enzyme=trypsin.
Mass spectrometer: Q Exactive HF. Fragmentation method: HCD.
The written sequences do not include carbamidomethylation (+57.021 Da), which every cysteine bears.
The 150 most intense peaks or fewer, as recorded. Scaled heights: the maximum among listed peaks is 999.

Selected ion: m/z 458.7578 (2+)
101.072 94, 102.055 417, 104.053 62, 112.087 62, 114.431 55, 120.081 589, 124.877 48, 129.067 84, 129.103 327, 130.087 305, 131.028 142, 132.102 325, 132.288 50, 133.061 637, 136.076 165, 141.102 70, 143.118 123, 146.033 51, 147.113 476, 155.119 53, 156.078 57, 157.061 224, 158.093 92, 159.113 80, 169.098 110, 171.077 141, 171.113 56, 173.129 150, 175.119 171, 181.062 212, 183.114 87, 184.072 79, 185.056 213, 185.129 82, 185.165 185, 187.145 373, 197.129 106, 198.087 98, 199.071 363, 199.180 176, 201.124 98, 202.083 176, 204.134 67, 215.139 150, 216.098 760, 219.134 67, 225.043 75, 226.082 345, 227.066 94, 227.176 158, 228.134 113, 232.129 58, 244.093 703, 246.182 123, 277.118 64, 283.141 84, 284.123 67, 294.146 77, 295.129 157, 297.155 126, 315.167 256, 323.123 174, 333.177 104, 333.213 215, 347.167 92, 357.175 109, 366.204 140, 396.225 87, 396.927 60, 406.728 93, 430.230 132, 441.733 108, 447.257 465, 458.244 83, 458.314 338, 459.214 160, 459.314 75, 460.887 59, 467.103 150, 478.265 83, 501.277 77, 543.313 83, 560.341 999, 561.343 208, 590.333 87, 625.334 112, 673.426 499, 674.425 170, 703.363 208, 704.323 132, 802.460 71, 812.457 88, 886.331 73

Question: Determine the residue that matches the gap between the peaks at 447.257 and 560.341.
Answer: The match is leucine or isoleucine (L/I): gap 113.084, residue mass 113.084.

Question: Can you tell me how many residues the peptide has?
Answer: Length: 8 residues.

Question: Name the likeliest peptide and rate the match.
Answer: NEILNSVK - 0.99

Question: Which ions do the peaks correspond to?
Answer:
imm(E): 102.055
y1-H2O: 129.103
y1-NH3: 130.087
y1: 147.113
a2: 216.098
b2-H2O: 226.082
b2-NH3: 227.066
b2: 244.093
y2: 246.182
LNS-H2O internal: 297.155
LNS internal: 315.167
y3: 333.213
b3: 357.175
y4-NH3: 430.230
y4: 447.257
y5-NH3: 543.313
y5: 560.341
y5 M+1: 561.343
y6: 673.426
y6 M+1: 674.425
y7: 802.460

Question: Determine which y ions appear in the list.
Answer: y1, y2, y3, y4, y5, y6 and y7.